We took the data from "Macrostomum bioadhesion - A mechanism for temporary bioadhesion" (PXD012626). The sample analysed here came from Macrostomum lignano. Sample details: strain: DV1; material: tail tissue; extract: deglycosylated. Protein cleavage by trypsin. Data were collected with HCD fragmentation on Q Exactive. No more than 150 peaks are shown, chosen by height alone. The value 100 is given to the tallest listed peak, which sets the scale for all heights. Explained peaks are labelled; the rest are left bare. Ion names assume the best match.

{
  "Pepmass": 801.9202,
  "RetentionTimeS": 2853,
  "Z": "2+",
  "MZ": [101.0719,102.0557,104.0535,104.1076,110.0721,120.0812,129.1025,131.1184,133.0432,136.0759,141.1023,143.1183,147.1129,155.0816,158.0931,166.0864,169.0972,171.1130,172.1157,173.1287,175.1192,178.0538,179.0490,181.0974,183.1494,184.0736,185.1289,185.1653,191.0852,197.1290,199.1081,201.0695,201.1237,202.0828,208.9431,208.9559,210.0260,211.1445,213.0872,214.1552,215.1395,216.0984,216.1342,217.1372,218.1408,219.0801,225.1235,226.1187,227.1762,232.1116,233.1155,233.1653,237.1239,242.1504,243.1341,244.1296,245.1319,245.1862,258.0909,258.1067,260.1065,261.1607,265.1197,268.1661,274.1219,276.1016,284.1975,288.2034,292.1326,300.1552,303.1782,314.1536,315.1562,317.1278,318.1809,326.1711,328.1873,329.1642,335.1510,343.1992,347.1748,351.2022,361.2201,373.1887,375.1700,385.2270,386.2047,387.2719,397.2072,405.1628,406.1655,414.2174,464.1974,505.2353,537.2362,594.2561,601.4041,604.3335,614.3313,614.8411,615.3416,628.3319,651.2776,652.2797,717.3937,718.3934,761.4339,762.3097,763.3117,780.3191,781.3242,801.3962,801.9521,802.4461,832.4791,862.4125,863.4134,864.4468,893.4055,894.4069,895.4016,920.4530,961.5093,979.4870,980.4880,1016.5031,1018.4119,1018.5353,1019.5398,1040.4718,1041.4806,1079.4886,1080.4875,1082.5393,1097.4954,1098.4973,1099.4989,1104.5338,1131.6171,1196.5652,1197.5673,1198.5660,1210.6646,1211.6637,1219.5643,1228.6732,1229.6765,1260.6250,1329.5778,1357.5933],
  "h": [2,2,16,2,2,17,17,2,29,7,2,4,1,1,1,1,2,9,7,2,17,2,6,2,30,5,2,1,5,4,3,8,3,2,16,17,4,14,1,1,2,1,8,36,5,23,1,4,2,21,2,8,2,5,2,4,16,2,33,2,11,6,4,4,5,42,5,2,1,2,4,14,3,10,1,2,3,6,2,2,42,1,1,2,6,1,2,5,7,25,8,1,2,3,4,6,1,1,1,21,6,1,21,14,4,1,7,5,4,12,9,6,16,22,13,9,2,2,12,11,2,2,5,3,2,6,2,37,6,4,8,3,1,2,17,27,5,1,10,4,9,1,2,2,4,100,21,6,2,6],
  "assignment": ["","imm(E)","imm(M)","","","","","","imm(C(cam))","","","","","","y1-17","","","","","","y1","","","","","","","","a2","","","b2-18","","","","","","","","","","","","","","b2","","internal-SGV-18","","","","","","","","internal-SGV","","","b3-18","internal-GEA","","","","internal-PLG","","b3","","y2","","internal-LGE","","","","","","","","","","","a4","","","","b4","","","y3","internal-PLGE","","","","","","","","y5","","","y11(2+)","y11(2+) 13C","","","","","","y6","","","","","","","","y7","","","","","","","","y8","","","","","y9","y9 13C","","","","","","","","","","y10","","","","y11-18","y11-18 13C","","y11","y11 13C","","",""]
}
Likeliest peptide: MSGVPLGEAC(cam)TIVLR (99%)
Modified residues: carbamidomethylation on C10
Calculated monoisotopic mass: 1601.8269 Da
Error: -0.7 ppm
Share of listed intensity explained: 41%
Neutral mass: 1601.826 Da
Probable co-eluting peptide: QLTPFPSVLDSDQR (2+), giving b2 242.1504, y2 303.1782, b3 343.1992, y4 505.2353, y9 1016.5031, y11 1260.6250